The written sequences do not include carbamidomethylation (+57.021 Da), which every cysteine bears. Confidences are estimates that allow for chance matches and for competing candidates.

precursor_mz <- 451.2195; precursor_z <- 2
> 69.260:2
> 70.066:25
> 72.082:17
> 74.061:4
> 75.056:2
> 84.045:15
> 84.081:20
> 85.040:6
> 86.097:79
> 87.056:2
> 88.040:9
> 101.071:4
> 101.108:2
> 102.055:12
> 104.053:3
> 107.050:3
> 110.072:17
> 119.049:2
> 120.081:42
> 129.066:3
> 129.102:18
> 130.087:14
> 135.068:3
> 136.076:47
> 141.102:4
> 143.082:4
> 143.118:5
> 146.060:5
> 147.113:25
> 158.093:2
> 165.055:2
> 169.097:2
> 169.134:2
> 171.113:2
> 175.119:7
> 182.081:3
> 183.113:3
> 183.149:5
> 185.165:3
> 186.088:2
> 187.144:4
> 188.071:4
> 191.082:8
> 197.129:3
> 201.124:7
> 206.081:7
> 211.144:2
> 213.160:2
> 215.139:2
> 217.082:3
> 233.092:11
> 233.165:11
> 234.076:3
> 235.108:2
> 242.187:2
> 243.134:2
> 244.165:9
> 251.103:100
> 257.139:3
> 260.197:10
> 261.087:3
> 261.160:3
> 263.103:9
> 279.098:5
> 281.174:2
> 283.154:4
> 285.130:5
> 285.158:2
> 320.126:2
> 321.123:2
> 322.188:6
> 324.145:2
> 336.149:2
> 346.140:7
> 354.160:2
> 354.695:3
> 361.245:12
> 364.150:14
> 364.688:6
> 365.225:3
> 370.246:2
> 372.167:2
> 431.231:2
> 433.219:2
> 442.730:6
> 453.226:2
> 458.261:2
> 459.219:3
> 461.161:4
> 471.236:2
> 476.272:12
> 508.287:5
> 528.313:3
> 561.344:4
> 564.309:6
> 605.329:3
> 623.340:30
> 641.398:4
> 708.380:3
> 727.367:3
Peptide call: DYFDTLK
Assignment confidence: 0.99
Lower-ranked matches: none in contention
Theoretical neutral mass: 900.4229 Da
Precursor mass error: +1.7 ppm
Observed mass: 900.424 Da
Ion assignments: 74.061 is immonium T, 84.081 is immonium K-NH3, 86.097 is immonium L/I, 88.040 is a1, 101.108 is immonium K, 120.081 is immonium F, 129.102 is y1-H2O, 130.087 is y1-NH3, 136.076 is immonium Y, 147.113 is y1, 187.144 is internal TL-CO, 197.129 is internal TL-H2O, 215.139 is internal TL, 217.082 is internal DT, 235.108 is internal FD-CO, 242.187 is y2-H2O, 251.103 is a2, 260.197 is y2, 261.087 is b2-H2O, 263.103 is internal FD, 279.098 is b2, 346.140 is internal FDT-H2O, 361.245 is y3, 364.150 is internal FDT, 458.261 is y4-H2O, 476.272 is y4, 605.329 is y5-H2O, 623.340 is y5

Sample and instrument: The enzyme used for digestion was trypsin. Acquired with HCD fragmentation.